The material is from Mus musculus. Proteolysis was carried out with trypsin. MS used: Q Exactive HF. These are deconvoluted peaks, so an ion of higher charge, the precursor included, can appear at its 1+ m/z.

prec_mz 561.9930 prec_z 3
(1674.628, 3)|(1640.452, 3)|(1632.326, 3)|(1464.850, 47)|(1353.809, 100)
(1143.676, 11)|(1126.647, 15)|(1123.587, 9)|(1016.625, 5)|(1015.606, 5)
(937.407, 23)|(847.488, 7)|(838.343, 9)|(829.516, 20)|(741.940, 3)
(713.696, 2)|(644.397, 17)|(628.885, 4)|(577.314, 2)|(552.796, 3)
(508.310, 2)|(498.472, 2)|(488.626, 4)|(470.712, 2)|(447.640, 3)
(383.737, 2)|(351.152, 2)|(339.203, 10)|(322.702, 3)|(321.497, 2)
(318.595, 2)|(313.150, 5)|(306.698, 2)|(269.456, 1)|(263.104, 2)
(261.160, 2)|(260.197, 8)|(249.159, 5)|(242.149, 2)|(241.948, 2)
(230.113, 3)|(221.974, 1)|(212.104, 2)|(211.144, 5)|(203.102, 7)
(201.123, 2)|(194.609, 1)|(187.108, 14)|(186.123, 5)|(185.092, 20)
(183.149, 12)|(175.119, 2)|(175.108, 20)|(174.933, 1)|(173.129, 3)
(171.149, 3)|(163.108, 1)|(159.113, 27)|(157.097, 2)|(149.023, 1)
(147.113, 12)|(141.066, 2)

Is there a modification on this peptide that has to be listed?
No.

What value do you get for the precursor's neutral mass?
1682.957 Da, found by subtracting 1.00728 from the m/z and multiplying the difference by 3.

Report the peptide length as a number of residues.
A total of 16 residues.

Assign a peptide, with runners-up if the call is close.
TTQPIQSVGKPSSIIK - firm

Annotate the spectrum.
y1: 147.113
y2: 260.197
y6: 644.397
y6^2: 322.702
y8: 829.516
y10: 1015.606
y10^2: 508.310
y11: 1143.676
y12^2: 628.885
y13: 1353.809
b2: 203.102
y11-17: 1126.647
y14-17: 1464.850
b2-18: 185.092
b3-18: 313.150
a2: 175.108
int(VG): 157.097
int(SV-28): 159.113
int(SI-28): 173.129
int(PI-28): 183.149
int(GK): 186.123
int(SV): 187.108
int(SI): 201.123
int(PI): 211.144
int(TQ-18): 212.104
int(TQ): 230.113
int(IQ): 242.149
int(QPI): 339.203

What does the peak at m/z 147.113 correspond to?
Peak at m/z 147.113, assigned y1: the last residue (K), charge 1+.

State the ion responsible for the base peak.
Peak m/z 1353.809 -> y13: the last 13 residues (PIQSVGKPSSIIK), charge 1+.